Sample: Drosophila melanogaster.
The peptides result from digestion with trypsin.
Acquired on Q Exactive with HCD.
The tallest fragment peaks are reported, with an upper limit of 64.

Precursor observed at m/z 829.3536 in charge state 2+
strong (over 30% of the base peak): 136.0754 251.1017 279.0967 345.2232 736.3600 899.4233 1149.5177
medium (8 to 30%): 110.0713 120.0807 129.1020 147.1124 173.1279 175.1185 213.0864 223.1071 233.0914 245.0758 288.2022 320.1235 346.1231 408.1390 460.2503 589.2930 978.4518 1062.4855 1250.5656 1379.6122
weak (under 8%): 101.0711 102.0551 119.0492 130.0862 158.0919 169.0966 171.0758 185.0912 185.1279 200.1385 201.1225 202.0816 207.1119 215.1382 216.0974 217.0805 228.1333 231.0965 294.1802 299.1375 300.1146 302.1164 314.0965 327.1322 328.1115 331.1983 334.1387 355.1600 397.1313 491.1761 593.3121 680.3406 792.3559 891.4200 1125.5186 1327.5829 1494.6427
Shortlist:
1. SNEDSFSVMEEDLR, probability 90%
PTMs: none
Elemental formula: C67H104N18O29S
Theoretical neutral mass: 1656.6937 Da
Precursor mass error: -0.7 ppm
Explained intensity: 13%
What each peak is:
102.06 Imm-E
120.08 Imm-F
158.09 y1-NH3
175.12 y1
202.08 b2
288.20 y2
314.10 b3-NH3
792.36 y6
891.42 y7
978.45 y8
1125.52 y9
1327.58 y11